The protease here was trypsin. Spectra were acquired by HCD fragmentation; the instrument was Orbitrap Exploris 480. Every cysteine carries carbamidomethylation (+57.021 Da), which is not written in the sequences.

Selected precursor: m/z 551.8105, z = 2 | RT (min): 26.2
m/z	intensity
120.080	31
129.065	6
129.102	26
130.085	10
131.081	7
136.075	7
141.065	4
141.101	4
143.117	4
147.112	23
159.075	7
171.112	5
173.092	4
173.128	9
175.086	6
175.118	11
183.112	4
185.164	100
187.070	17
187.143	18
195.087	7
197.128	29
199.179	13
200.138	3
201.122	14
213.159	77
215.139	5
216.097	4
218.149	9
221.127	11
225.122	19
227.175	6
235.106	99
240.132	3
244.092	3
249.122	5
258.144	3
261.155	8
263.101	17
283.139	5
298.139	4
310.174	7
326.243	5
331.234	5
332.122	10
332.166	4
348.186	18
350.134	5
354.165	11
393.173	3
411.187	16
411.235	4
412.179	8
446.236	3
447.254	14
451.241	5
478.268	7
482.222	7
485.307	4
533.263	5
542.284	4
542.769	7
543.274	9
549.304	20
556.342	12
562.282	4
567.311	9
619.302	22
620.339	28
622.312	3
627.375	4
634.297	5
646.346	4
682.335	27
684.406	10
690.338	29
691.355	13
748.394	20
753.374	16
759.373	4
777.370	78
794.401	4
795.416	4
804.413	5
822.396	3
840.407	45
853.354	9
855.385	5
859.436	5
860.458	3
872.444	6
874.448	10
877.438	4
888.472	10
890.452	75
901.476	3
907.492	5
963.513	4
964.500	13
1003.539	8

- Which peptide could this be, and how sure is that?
  VLLSAGDVSNK
Probability: 0.99

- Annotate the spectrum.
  {"129.102": "y1-H2O", "130.085": "y1-NH3", "147.112": "y1", "185.164": "a2", "213.159": "b2", "216.097": "int(SAG)", "244.092": "int(AGD)", "261.155": "y2", "326.243": "b3", "348.186": "y3", "447.254": "y4", "562.282": "y5", "619.302": "y6", "690.338": "y7", "777.370": "y8", "872.444": "y9-H2O", "890.452": "y9", "1003.539": "y10"}

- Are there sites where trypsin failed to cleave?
  No missed sites.